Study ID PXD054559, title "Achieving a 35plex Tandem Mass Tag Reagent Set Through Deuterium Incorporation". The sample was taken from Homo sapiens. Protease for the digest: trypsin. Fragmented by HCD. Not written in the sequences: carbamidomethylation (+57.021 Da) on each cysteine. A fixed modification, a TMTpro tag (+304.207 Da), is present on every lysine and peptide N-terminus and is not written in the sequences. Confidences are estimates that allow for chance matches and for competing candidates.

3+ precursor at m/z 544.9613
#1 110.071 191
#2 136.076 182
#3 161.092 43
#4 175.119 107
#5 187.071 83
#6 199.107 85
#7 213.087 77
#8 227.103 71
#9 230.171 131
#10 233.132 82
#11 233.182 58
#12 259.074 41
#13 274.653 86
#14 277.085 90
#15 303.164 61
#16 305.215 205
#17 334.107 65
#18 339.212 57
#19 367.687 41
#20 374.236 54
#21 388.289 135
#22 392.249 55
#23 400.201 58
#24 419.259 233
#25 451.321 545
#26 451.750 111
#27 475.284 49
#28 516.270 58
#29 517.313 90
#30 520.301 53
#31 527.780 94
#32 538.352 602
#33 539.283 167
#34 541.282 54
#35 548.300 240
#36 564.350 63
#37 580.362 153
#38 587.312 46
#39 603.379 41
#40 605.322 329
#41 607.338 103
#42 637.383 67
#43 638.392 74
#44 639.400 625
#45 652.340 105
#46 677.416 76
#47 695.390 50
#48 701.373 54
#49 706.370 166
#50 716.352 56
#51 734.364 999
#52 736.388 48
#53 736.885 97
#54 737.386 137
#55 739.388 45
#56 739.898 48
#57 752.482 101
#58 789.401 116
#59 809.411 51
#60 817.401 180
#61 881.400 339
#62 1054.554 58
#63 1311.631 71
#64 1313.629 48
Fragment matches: y(1) +K = 451.321; y(2) +S = 538.352; y(3) +T = 639.400; y(4) +I = 752.482; b(1) +N = 419.259; b(2) +E = 548.300; b(3) +G = 605.322; b(4) +E = 734.364; b(5) +M(ox) = 881.400; b(3)-H2O = 587.312; b(4)-H2O = 716.352; b(5)-CH4SO = 817.401; a(2) = 520.301; a(4) = 706.370; precursor-NH3 3+ = 539.283; EG internal = 187.071; EM(ox)-H2O internal = 259.074; EM(ox) internal = 277.085; GEM(ox) internal = 334.107; tag ion = 305.215
Rank 1: NEGEM(ox)ITSK
Est. probability: 99%
Molecular formula: C56[13C]14H119N13[15N]4O24S
Mass error: -4.0 ppm
Share of listed intensity explained: 59%
Backbone bonds with an ion: 8 of 8
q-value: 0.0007
Protein's organism: Homo sapiens
Observed mass: 1631.862 Da